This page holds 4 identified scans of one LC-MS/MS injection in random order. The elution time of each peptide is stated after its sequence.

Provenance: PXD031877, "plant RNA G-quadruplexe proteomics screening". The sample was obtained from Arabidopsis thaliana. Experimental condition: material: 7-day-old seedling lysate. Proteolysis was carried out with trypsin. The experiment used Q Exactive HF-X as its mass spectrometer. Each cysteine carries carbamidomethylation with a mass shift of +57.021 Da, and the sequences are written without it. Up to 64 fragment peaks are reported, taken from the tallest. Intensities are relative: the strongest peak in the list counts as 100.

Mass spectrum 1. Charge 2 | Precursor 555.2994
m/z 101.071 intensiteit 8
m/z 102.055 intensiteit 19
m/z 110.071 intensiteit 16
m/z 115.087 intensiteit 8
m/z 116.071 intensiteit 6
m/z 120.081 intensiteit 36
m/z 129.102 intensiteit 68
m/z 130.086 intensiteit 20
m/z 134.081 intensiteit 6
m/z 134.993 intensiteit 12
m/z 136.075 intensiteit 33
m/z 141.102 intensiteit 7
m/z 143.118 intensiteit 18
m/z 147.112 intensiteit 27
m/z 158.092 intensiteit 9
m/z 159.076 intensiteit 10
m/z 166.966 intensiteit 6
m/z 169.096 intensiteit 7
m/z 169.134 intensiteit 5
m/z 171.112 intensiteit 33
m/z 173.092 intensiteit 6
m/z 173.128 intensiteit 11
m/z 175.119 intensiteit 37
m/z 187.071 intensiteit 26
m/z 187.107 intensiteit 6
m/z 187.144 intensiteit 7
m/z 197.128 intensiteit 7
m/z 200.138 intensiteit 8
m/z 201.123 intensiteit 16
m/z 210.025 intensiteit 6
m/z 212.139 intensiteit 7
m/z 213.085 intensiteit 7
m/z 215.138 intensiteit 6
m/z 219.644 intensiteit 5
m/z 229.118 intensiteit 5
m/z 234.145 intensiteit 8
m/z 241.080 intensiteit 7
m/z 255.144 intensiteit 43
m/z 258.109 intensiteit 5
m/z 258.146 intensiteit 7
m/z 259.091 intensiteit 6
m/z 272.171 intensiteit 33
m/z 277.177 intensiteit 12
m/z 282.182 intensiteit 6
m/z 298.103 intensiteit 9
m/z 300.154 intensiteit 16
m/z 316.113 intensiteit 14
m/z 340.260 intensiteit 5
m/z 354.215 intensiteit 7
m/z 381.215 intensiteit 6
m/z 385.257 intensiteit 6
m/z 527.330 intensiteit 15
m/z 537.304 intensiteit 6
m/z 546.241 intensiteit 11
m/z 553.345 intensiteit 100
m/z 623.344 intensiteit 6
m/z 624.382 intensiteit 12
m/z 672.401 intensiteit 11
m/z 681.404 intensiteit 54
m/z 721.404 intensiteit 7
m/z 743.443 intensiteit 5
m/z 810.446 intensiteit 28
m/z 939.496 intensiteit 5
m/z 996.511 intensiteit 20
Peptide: LGEEGAPAIPR
Confidence: secure
Annotated peaks:
m/z 101.071 intensiteit 8 (n/a)
m/z 102.055 intensiteit 19 (immonium E)
m/z 110.071 intensiteit 16 (n/a)
m/z 115.087 intensiteit 8 (n/a)
m/z 116.071 intensiteit 6 (n/a)
m/z 120.081 intensiteit 36 (n/a)
m/z 129.102 intensiteit 68 (n/a)
m/z 130.086 intensiteit 20 (n/a)
m/z 134.081 intensiteit 6 (n/a)
m/z 134.993 intensiteit 12 (n/a)
m/z 136.075 intensiteit 33 (n/a)
m/z 141.102 intensiteit 7 (internal AP-CO)
m/z 143.118 intensiteit 18 (a2)
m/z 147.112 intensiteit 27 (n/a)
m/z 158.092 intensiteit 9 (y1-NH3)
m/z 159.076 intensiteit 10 (internal GE-CO)
m/z 166.966 intensiteit 6 (n/a)
m/z 169.096 intensiteit 7 (internal AP)
m/z 169.134 intensiteit 5 (n/a)
m/z 171.112 intensiteit 33 (b2)
m/z 173.092 intensiteit 6 (n/a)
m/z 173.128 intensiteit 11 (n/a)
m/z 175.119 intensiteit 37 (y1)
m/z 187.071 intensiteit 26 (internal GE)
m/z 187.107 intensiteit 6 (n/a)
m/z 187.144 intensiteit 7 (n/a)
m/z 197.128 intensiteit 7 (n/a)
m/z 200.138 intensiteit 8 (n/a)
m/z 201.123 intensiteit 16 (n/a)
m/z 210.025 intensiteit 6 (n/a)
m/z 212.139 intensiteit 7 (n/a)
m/z 213.085 intensiteit 7 (n/a)
m/z 215.138 intensiteit 6 (n/a)
m/z 219.644 intensiteit 5 (n/a)
m/z 229.118 intensiteit 5 (n/a)
m/z 234.145 intensiteit 8 (n/a)
m/z 241.080 intensiteit 7 (internal EE-H2O)
m/z 255.144 intensiteit 43 (y2-NH3)
m/z 258.109 intensiteit 5 (internal EGA)
m/z 258.146 intensiteit 7 (n/a)
m/z 259.091 intensiteit 6 (internal EE)
m/z 272.171 intensiteit 33 (y2)
m/z 277.177 intensiteit 12 (y5++)
m/z 282.182 intensiteit 6 (internal PAI)
m/z 298.103 intensiteit 9 (internal GEE-H2O)
m/z 300.154 intensiteit 16 (b3)
m/z 316.113 intensiteit 14 (internal GEE)
m/z 340.260 intensiteit 5 (n/a)
m/z 354.215 intensiteit 7 (n/a)
m/z 381.215 intensiteit 6 (n/a)
m/z 385.257 intensiteit 6 (y3)
m/z 527.330 intensiteit 15 (n/a)
m/z 537.304 intensiteit 6 (n/a)
m/z 546.241 intensiteit 11 (n/a)
m/z 553.345 intensiteit 100 (y5)
m/z 623.344 intensiteit 6 (n/a)
m/z 624.382 intensiteit 12 (y6)
m/z 672.401 intensiteit 11 (n/a)
m/z 681.404 intensiteit 54 (y7)
m/z 721.404 intensiteit 7 (n/a)
m/z 743.443 intensiteit 5 (n/a)
m/z 810.446 intensiteit 28 (y8)
m/z 939.496 intensiteit 5 (y9)
m/z 996.511 intensiteit 20 (y10)
tR = 28.9 min

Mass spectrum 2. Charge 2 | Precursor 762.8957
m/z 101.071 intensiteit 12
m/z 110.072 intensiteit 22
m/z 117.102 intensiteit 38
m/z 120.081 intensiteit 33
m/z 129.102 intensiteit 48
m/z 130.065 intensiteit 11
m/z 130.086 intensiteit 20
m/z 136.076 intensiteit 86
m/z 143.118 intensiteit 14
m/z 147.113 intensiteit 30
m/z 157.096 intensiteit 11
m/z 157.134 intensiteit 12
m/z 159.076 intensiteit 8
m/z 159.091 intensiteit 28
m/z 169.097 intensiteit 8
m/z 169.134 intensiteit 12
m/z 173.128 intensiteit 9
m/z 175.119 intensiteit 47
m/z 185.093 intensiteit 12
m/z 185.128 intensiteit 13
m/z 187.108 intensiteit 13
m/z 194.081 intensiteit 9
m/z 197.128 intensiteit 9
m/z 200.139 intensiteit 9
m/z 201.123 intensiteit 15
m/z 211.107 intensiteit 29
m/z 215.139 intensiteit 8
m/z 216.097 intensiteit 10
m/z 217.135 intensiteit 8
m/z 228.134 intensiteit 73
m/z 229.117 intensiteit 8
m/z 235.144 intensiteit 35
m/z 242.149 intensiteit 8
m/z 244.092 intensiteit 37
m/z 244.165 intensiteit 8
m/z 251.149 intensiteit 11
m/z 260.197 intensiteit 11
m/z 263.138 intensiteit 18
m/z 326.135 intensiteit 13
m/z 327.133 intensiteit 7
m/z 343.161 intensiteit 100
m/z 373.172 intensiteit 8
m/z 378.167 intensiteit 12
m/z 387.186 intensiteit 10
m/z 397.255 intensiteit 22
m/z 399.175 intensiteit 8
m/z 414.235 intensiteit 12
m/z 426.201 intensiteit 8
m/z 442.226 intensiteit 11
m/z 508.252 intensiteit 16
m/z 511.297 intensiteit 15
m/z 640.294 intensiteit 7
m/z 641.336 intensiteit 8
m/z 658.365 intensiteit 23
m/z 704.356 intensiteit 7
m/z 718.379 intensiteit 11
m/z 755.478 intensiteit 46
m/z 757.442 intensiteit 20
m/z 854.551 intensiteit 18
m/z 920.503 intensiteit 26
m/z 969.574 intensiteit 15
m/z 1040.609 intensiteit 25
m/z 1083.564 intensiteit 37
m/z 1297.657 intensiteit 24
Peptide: VQDVYYVFNHLK
Confidence: secure
Annotated peaks:
m/z 101.071 intensiteit 12 (immonium Q)
m/z 110.072 intensiteit 22 (immonium H)
m/z 117.102 intensiteit 38 (n/a)
m/z 120.081 intensiteit 33 (immonium F)
m/z 129.102 intensiteit 48 (y1-H2O)
m/z 130.065 intensiteit 11 (n/a)
m/z 130.086 intensiteit 20 (y1-NH3)
m/z 136.076 intensiteit 86 (immonium Y)
m/z 143.118 intensiteit 14 (n/a)
m/z 147.113 intensiteit 30 (y1)
m/z 157.096 intensiteit 11 (n/a)
m/z 157.134 intensiteit 12 (n/a)
m/z 159.076 intensiteit 8 (n/a)
m/z 159.091 intensiteit 28 (n/a)
m/z 169.097 intensiteit 8 (n/a)
m/z 169.134 intensiteit 12 (n/a)
m/z 173.128 intensiteit 9 (n/a)
m/z 175.119 intensiteit 47 (n/a)
m/z 185.093 intensiteit 12 (n/a)
m/z 185.128 intensiteit 13 (n/a)
m/z 187.108 intensiteit 13 (n/a)
m/z 194.081 intensiteit 9 (n/a)
m/z 197.128 intensiteit 9 (n/a)
m/z 200.139 intensiteit 9 (a2)
m/z 201.123 intensiteit 15 (n/a)
m/z 211.107 intensiteit 29 (b2-NH3)
m/z 215.139 intensiteit 8 (n/a)
m/z 216.097 intensiteit 10 (internal QD-CO)
m/z 217.135 intensiteit 8 (n/a)
m/z 228.134 intensiteit 73 (b2)
m/z 229.117 intensiteit 8 (n/a)
m/z 235.144 intensiteit 35 (internal VY-CO)
m/z 242.149 intensiteit 8 (n/a)
m/z 244.092 intensiteit 37 (internal QD)
m/z 244.165 intensiteit 8 (n/a)
m/z 251.149 intensiteit 11 (internal HL)
m/z 260.197 intensiteit 11 (y2)
m/z 263.138 intensiteit 18 (internal VY)
m/z 326.135 intensiteit 13 (b3-NH3)
m/z 327.133 intensiteit 7 (internal YY)
m/z 343.161 intensiteit 100 (b3)
m/z 373.172 intensiteit 8 (n/a)
m/z 378.167 intensiteit 12 (internal DVY)
m/z 387.186 intensiteit 10 (n/a)
m/z 397.255 intensiteit 22 (y3)
m/z 399.175 intensiteit 8 (internal FNH)
m/z 414.235 intensiteit 12 (a4)
m/z 426.201 intensiteit 8 (internal VYY)
m/z 442.226 intensiteit 11 (b4)
m/z 508.252 intensiteit 16 (n/a)
m/z 511.297 intensiteit 15 (y4)
m/z 640.294 intensiteit 7 (n/a)
m/z 641.336 intensiteit 8 (y5-NH3)
m/z 658.365 intensiteit 23 (y5)
m/z 704.356 intensiteit 7 (y11-H2O++)
m/z 718.379 intensiteit 11 (n/a)
m/z 755.478 intensiteit 46 (n/a)
m/z 757.442 intensiteit 20 (y6)
m/z 854.551 intensiteit 18 (n/a)
m/z 920.503 intensiteit 26 (y7)
m/z 969.574 intensiteit 15 (n/a)
m/z 1040.609 intensiteit 25 (n/a)
m/z 1083.564 intensiteit 37 (y8)
m/z 1297.657 intensiteit 24 (y10)
tR = 45.7 min

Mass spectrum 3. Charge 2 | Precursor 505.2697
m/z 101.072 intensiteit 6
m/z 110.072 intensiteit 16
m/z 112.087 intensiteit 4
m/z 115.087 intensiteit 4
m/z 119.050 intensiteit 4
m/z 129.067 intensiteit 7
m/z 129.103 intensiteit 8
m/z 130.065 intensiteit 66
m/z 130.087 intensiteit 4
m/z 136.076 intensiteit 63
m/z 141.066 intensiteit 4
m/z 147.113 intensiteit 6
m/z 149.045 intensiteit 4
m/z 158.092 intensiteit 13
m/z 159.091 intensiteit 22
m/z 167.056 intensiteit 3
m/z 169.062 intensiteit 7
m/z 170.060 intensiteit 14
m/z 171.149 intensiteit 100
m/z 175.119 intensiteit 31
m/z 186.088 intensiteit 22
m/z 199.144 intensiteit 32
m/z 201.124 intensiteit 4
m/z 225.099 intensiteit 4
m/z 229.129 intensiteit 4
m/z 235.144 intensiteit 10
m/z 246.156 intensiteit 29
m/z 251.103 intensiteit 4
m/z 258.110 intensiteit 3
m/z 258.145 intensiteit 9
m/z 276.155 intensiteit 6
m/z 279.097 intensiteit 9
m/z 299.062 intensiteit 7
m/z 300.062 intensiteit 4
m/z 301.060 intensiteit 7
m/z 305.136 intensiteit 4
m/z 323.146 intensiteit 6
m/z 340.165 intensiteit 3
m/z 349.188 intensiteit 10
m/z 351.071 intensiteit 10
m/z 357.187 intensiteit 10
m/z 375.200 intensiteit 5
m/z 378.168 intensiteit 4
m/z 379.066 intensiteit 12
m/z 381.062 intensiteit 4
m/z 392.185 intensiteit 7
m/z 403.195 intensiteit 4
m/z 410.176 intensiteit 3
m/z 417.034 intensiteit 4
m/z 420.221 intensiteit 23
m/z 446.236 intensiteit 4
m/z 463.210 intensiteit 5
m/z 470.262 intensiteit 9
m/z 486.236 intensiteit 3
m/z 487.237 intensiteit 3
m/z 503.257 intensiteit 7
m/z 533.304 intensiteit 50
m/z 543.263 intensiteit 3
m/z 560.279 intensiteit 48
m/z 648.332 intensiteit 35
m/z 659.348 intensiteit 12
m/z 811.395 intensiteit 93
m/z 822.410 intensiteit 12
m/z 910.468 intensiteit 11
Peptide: VVYDLASSR
Confidence: secure
Annotated peaks:
m/z 101.072 intensiteit 6 (n/a)
m/z 110.072 intensiteit 16 (n/a)
m/z 112.087 intensiteit 4 (immonium R-NH3)
m/z 115.087 intensiteit 4 (n/a)
m/z 119.050 intensiteit 4 (n/a)
m/z 129.067 intensiteit 7 (n/a)
m/z 129.103 intensiteit 8 (n/a)
m/z 130.065 intensiteit 66 (n/a)
m/z 130.087 intensiteit 4 (n/a)
m/z 136.076 intensiteit 63 (immonium Y)
m/z 141.066 intensiteit 4 (n/a)
m/z 147.113 intensiteit 6 (n/a)
m/z 149.045 intensiteit 4 (n/a)
m/z 158.092 intensiteit 13 (y1-NH3)
m/z 159.091 intensiteit 22 (n/a)
m/z 167.056 intensiteit 3 (n/a)
m/z 169.062 intensiteit 7 (n/a)
m/z 170.060 intensiteit 14 (n/a)
m/z 171.149 intensiteit 100 (a2)
m/z 175.119 intensiteit 31 (y1)
m/z 186.088 intensiteit 22 (n/a)
m/z 199.144 intensiteit 32 (b2)
m/z 201.124 intensiteit 4 (n/a)
m/z 225.099 intensiteit 4 (n/a)
m/z 229.129 intensiteit 4 (n/a)
m/z 235.144 intensiteit 10 (n/a)
m/z 246.156 intensiteit 29 (n/a)
m/z 251.103 intensiteit 4 (internal YD-CO)
m/z 258.110 intensiteit 3 (n/a)
m/z 258.145 intensiteit 9 (n/a)
m/z 276.155 intensiteit 6 (n/a)
m/z 279.097 intensiteit 9 (internal YD)
m/z 299.062 intensiteit 7 (n/a)
m/z 300.062 intensiteit 4 (n/a)
m/z 301.060 intensiteit 7 (n/a)
m/z 305.136 intensiteit 4 (n/a)
m/z 323.146 intensiteit 6 (n/a)
m/z 340.165 intensiteit 3 (n/a)
m/z 349.188 intensiteit 10 (n/a)
m/z 351.071 intensiteit 10 (n/a)
m/z 357.187 intensiteit 10 (n/a)
m/z 375.200 intensiteit 5 (n/a)
m/z 378.168 intensiteit 4 (internal VYD)
m/z 379.066 intensiteit 12 (n/a)
m/z 381.062 intensiteit 4 (n/a)
m/z 392.185 intensiteit 7 (internal YDL)
m/z 403.195 intensiteit 4 (y4-NH3)
m/z 410.176 intensiteit 3 (n/a)
m/z 417.034 intensiteit 4 (n/a)
m/z 420.221 intensiteit 23 (y4)
m/z 446.236 intensiteit 4 (n/a)
m/z 463.210 intensiteit 5 (n/a)
m/z 470.262 intensiteit 9 (n/a)
m/z 486.236 intensiteit 3 (n/a)
m/z 487.237 intensiteit 3 (n/a)
m/z 503.257 intensiteit 7 (n/a)
m/z 533.304 intensiteit 50 (y5)
m/z 543.263 intensiteit 3 (n/a)
m/z 560.279 intensiteit 48 (n/a)
m/z 648.332 intensiteit 35 (y6)
m/z 659.348 intensiteit 12 (n/a)
m/z 811.395 intensiteit 93 (y7)
m/z 822.410 intensiteit 12 (n/a)
m/z 910.468 intensiteit 11 (y8)
tR = 27.3 min

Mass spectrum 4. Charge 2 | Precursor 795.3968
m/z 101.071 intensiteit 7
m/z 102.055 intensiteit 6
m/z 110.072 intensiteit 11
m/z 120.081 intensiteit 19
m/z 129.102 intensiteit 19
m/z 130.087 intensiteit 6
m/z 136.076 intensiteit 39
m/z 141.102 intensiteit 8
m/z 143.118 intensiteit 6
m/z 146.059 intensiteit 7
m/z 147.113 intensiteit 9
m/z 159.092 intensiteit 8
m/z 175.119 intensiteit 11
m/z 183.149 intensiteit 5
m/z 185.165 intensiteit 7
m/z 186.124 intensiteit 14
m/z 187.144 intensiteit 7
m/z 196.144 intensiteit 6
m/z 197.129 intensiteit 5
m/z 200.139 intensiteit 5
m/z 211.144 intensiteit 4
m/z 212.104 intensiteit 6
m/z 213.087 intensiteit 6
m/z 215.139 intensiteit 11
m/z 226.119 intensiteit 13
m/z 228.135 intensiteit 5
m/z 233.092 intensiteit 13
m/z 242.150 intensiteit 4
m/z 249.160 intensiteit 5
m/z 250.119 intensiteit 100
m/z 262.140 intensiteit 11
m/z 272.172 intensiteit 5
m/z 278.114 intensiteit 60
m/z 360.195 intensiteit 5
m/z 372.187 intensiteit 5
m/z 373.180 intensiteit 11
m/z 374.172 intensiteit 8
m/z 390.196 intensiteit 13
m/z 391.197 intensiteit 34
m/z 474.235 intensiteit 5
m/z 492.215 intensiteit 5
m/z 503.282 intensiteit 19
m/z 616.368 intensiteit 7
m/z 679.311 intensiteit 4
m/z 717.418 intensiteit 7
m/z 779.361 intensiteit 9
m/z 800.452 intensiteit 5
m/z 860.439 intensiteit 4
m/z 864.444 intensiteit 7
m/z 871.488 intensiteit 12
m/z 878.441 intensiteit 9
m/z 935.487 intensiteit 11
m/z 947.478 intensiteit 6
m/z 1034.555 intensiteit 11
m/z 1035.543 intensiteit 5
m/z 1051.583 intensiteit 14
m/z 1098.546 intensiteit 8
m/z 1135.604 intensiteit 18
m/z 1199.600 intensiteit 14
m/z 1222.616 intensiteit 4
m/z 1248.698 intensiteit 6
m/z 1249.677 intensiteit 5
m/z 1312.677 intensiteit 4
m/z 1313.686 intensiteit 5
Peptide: NYITYAM(+15.99)TLLQDK
Confidence: secure
Annotated peaks:
m/z 101.071 intensiteit 7 (immonium Q)
m/z 102.055 intensiteit 6 (n/a)
m/z 110.072 intensiteit 11 (n/a)
m/z 120.081 intensiteit 19 (n/a)
m/z 129.102 intensiteit 19 (y1-H2O)
m/z 130.087 intensiteit 6 (y1-NH3)
m/z 136.076 intensiteit 39 (immonium Y)
m/z 141.102 intensiteit 8 (n/a)
m/z 143.118 intensiteit 6 (n/a)
m/z 146.059 intensiteit 7 (n/a)
m/z 147.113 intensiteit 9 (y1)
m/z 159.092 intensiteit 8 (n/a)
m/z 175.119 intensiteit 11 (n/a)
m/z 183.149 intensiteit 5 (n/a)
m/z 185.165 intensiteit 7 (n/a)
m/z 186.124 intensiteit 14 (n/a)
m/z 187.144 intensiteit 7 (internal IT-CO)
m/z 196.144 intensiteit 6 (n/a)
m/z 197.129 intensiteit 5 (internal IT-H2O)
m/z 200.139 intensiteit 5 (n/a)
m/z 211.144 intensiteit 4 (n/a)
m/z 212.104 intensiteit 6 (n/a)
m/z 213.087 intensiteit 6 (n/a)
m/z 215.139 intensiteit 11 (internal IT)
m/z 226.119 intensiteit 13 (n/a)
m/z 228.135 intensiteit 5 (n/a)
m/z 233.092 intensiteit 13 (n/a)
m/z 242.150 intensiteit 4 (internal LQ)
m/z 249.160 intensiteit 5 (n/a)
m/z 250.119 intensiteit 100 (a2)
m/z 262.140 intensiteit 11 (y2)
m/z 272.172 intensiteit 5 (n/a)
m/z 278.114 intensiteit 60 (b2)
m/z 360.195 intensiteit 5 (n/a)
m/z 372.187 intensiteit 5 (y3-H2O)
m/z 373.180 intensiteit 11 (n/a)
m/z 374.172 intensiteit 8 (b3-NH3)
m/z 390.196 intensiteit 13 (y3)
m/z 391.197 intensiteit 34 (b3)
m/z 474.235 intensiteit 5 (b4-H2O)
m/z 492.215 intensiteit 5 (n/a)
m/z 503.282 intensiteit 19 (y4)
m/z 616.368 intensiteit 7 (y5)
m/z 679.311 intensiteit 4 (n/a)
m/z 717.418 intensiteit 7 (y6)
m/z 779.361 intensiteit 9 (n/a)
m/z 800.452 intensiteit 5 (y7-CH4SO)
m/z 860.439 intensiteit 4 (n/a)
m/z 864.444 intensiteit 7 (y7)
m/z 871.488 intensiteit 12 (y8-CH4SO)
m/z 878.441 intensiteit 9 (n/a)
m/z 935.487 intensiteit 11 (y8)
m/z 947.478 intensiteit 6 (n/a)
m/z 1034.555 intensiteit 11 (y9-CH4SO)
m/z 1035.543 intensiteit 5 (n/a)
m/z 1051.583 intensiteit 14 (n/a)
m/z 1098.546 intensiteit 8 (y9)
m/z 1135.604 intensiteit 18 (y10-CH4SO)
m/z 1199.600 intensiteit 14 (y10)
m/z 1222.616 intensiteit 4 (n/a)
m/z 1248.698 intensiteit 6 (n/a)
m/z 1249.677 intensiteit 5 (n/a)
m/z 1312.677 intensiteit 4 (y11)
m/z 1313.686 intensiteit 5 (y11 isotope)
tR = 53.9 min